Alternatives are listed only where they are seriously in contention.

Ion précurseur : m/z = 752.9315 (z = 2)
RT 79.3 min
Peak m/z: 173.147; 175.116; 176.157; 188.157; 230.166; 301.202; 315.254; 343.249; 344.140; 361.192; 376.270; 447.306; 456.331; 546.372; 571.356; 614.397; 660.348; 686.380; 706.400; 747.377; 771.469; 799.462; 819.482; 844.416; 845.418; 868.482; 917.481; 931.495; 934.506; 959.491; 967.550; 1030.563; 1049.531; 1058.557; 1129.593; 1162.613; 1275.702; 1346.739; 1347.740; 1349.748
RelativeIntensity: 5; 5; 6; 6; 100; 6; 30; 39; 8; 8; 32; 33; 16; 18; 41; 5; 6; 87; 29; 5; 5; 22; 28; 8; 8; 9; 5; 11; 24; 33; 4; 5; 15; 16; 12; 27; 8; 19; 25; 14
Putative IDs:
- (+229.16)-ILDDIC(+57.02)VAK(+229.16): firm
Mods: a TMT 6/10/11-plex tag on the N-terminus, carbamidomethylation on C6 and a TMT 6/10/11-plex tag on K9
Elemental formula: C61[13C]8H119N13[15N]2O19S
Monoisotopic mass: 1503.8736 Da
Mass error: -16.7 ppm
Intensity explained: 81%
Backbone bonds with an ion: 8 of 8
Taxon: Mus musculus
Observed mass: 1503.848 Da
Peak identities: 230.166 tag ion | 686.380 b(4) | 571.356 b(3) | 343.249 b(1) | 959.491 b(6) | 447.306 y(2) | 376.270 y(1) | 315.254 a(1) | 706.400 y(4) | 819.482 y(5) | 1162.613 y(8) | 934.506 y(6) | 799.462 b(5) | 546.372 y(3) | 1058.557 b(7) | 456.331 b(2) | 1049.531 y(7) | 1129.593 b(8) | 931.495 a(6) | 344.140 internal-LDD | 1030.563 a(7) | 771.469 a(5) | 917.481 y(6)-NH3

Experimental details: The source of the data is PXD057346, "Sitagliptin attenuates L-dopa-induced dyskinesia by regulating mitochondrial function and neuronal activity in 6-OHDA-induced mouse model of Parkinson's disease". Source organism: Mus musculus. Conditions of this sample: run type: fraction series; material: striatum; mixed conditions: vehicle + L-dopa and sitagliptin + L-dopa; fraction: fraction 03. The digest was prepared with trypsin. Fragmentation was carried out by HCD, with Orbitrap Exploris 240 as the instrument.